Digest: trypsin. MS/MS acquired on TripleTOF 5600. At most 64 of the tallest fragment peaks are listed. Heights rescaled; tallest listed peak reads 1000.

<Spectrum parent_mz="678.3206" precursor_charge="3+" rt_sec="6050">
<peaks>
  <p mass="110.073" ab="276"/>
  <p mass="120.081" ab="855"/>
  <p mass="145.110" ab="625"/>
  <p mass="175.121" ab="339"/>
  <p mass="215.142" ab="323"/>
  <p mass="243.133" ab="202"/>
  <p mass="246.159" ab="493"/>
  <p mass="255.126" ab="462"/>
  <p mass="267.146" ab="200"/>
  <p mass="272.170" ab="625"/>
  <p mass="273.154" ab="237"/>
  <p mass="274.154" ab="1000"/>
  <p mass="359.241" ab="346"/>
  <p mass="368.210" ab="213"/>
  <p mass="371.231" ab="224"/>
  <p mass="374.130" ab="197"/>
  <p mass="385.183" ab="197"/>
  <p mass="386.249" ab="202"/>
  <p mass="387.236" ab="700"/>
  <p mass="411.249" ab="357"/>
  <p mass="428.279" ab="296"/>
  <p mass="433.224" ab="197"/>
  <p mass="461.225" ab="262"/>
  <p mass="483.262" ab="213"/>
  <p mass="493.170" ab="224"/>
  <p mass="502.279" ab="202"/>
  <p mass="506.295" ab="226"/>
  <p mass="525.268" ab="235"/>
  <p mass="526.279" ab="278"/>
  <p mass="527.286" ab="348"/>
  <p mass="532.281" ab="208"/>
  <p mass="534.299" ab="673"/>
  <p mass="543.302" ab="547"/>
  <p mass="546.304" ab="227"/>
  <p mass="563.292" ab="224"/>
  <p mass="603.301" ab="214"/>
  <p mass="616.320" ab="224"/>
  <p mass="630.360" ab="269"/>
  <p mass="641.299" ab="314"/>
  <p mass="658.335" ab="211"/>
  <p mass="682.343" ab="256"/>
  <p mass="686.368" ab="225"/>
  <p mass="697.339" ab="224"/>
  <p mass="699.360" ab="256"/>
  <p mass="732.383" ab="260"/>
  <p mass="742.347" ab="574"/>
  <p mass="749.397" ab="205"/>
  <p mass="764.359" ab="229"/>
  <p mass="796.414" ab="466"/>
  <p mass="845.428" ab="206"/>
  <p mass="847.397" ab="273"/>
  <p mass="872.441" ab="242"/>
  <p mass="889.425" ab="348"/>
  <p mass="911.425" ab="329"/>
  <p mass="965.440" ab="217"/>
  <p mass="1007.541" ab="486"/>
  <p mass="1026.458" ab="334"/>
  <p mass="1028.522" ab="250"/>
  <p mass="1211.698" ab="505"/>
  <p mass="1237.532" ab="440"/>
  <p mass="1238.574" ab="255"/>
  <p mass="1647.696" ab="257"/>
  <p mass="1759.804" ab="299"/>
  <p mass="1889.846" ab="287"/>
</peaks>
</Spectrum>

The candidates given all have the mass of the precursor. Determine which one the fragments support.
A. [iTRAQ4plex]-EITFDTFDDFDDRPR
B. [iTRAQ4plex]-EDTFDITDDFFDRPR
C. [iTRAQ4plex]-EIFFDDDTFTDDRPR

C - [iTRAQ4plex]-EIFFDDDTFTDDRPR. Per candidate, the matched b and y ions number 8 for A, 6 for B and 13 for C.

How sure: firm
Peak identities: F immonium (120.08), cleaved tag (145.11), y1 (175.12), a1 (246.16), y2 (272.17), b1 (274.15), a2 (359.24), b2 (387.24), y3-NH3 (411.25), y3 (428.28), y4-NH3 (526.28), b3 (534.30), y4 (543.30), y5-NH3 (641.30), y5 (658.34), y6-NH3 (742.35), b5 (796.41), y7-NH3 (889.43), b6 (911.43), b7 (1026.46), y10 (1237.53), y14 (1759.80)